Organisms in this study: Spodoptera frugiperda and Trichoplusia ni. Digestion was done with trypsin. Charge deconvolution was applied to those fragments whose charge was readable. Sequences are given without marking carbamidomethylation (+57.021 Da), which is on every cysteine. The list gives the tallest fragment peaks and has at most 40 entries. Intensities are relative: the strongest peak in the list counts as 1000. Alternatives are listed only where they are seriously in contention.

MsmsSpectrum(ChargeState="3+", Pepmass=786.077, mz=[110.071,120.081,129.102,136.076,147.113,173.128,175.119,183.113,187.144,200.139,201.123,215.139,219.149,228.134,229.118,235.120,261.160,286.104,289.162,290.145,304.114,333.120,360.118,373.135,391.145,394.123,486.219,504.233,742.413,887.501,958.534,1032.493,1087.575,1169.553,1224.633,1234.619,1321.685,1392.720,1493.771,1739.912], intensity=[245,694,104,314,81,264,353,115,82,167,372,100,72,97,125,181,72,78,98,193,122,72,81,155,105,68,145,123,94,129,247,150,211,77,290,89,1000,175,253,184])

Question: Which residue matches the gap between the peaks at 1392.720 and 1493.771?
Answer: The spacing of 101.051 matches threonine (T), whose residue mass is 101.048.

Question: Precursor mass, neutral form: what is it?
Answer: The value is 2355.209 Da, the product of (m/z − 1.00728) and 3.

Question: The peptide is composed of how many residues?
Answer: It contains 23 residues.

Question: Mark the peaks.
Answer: y1 (175.119); y2 (290.145); y9 (887.501); y10 (958.534); y11 (1087.575); y12 (1224.633); y13 (1321.685); y14 (1392.720); y15 (1493.771); y17 (1739.912); b2 (201.123); b5 (504.233); b2-H2O (183.113); b5-H2O (486.219); a2 (173.128); int TI-CO (187.144); int TI (215.139); int GGI (228.134); int PH (235.120); int IF (261.160); int SDT-H2O (286.104); int SDT (304.114); int SSDT (391.145); imm(H) (110.071); imm(F) (120.081)

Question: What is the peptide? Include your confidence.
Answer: ISSDTIFVTAPHEATGGIIGVN(deam)R
Est. probability: 90%

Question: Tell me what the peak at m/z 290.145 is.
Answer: The peak at m/z 290.145 is the ion y2, which here means the last 2 residues (NR), charge 1+.

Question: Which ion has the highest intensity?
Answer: m/z 1321.685 represents y13, namely the last 13 residues (PHEATGGIIGVNR), charge 1+.

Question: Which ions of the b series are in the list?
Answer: b2 and b5.